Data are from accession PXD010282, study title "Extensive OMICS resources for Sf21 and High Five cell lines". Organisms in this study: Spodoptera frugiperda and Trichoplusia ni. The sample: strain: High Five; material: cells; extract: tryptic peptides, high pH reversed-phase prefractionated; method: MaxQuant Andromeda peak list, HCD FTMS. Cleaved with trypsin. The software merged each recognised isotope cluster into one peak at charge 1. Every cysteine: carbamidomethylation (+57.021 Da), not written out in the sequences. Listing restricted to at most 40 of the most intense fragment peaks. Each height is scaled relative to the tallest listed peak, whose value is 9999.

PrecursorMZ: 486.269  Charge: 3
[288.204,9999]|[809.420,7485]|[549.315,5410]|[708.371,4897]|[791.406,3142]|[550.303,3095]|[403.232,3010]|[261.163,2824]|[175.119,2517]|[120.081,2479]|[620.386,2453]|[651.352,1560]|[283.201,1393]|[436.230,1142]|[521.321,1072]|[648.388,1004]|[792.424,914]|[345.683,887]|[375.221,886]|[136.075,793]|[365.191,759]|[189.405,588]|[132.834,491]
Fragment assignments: 120.08 [imm. F], 175.12 [y(1)+], 288.20 [y(2)+], 345.68 [y(6)-H2O++], 375.22 [b(7)++], 403.23 [y(3)+], 436.23 [b(4)+], 521.32 [a(5)+], 549.32 [b(5)+], 550.30 [y(4)+], 648.39 [b(6)+], 651.35 [y(5)+], 708.37 [y(6)+], 791.41 [y(7)-H2O+], 809.42 [y(7)+]
Peptide call: ALHNLVTGTFDLR
Certainty: 99%
Runners-up: none
Modified residues: none
Elemental formula: C65H105N19O19
Explained intensity: 83%
Backbone bonds with an ion: 9 of 12
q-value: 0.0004
Protein match: Elongator complex protein 1 (LOC113503364, A0A7E5WLQ1)
Position in protein: 1167-1179
Organism: Trichoplusia ni
Precursor neutral mass: 1455.785 Da
Specificity: one end was not made by the enzyme
Order taken from the database: A1-N4